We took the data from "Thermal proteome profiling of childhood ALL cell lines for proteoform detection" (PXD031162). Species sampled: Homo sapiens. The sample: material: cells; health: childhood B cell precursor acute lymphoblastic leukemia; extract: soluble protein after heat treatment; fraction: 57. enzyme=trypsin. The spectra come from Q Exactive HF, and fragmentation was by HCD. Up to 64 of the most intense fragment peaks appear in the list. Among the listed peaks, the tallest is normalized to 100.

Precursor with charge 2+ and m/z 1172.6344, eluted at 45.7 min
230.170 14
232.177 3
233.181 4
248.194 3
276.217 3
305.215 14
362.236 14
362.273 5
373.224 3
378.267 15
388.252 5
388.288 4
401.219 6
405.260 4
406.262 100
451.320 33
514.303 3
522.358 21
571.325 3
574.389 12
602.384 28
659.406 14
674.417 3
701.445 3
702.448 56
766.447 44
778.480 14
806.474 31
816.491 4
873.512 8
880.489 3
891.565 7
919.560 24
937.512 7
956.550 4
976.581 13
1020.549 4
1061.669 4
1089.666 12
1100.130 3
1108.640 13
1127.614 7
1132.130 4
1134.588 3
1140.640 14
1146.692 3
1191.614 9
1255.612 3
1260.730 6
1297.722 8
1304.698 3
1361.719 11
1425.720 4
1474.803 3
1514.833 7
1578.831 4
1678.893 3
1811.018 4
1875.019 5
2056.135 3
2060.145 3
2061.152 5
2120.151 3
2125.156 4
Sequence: [TMTpro]-TPVGFIGLGNM[Oxidation]GNPM[Oxidation]AK[TMTpro] - confident, 99%
Chemical formula: C91[13C]14H172N22[15N]4O29S2; Theoretical neutral mass: 2343.2576 Da; Mass error: -1.4 ppm; Cleavages seen: 14 of 16; Source protein: 3-hydroxyisobutyrate dehydrogenase, mitochondrial (HIBADH, P31937); Position in protein: 40-56; Neutral mass: 2343.254 Da
Annotation:
230.170 14 n/a
232.177 3 n/a
233.181 4 n/a
248.194 3 n/a
276.217 3 n/a
305.215 14 whole tag
362.236 14 n/a
362.273 5 n/a
373.224 3 n/a
378.267 15 a1
388.252 5 n/a
388.288 4 n/a
401.219 6 int(PVGF)
405.260 4 n/a
406.262 100 b1
451.320 33 y1
514.303 3 int(PVGFI)
522.358 21 y2
571.325 3 int(PVGFIG)
574.389 12 a3
602.384 28 b3
659.406 14 b4
674.417 3 n/a
701.445 3 n/a
702.448 56 y4-CH4SO
766.447 44 y4
778.480 14 a5
806.474 31 b5
816.491 4 y5-CH4SO
873.512 8 y6-CH4SO
880.489 3 y5
891.565 7 a6
919.560 24 b6
937.512 7 y6
956.550 4 n/a
976.581 13 b7
1020.549 4 y7-CH4SO
1061.669 4 a8
1089.666 12 b8
1100.130 3 n/a
1108.640 13 n/a
1127.614 7 n/a
1132.130 4 n/a
1134.588 3 y8-CH4SO
1140.640 14 parent-CH4SO++
1146.692 3 b9
1191.614 9 y9-CH4SO
1255.612 3 y9
1260.730 6 b10
1297.722 8 n/a
1304.698 3 y10-CH4SO
1361.719 11 y11-CH4SO
1425.720 4 y11
1474.803 3 y12-CH4SO
1514.833 7 b13-CH4SO
1578.831 4 b13
1678.893 3 y14-CH4SO
1811.018 4 n/a
1875.019 5 y16-CH4SO
2056.135 3 n/a
2060.145 3 n/a
2061.152 5 n/a
2120.151 3 n/a
2125.156 4 n/a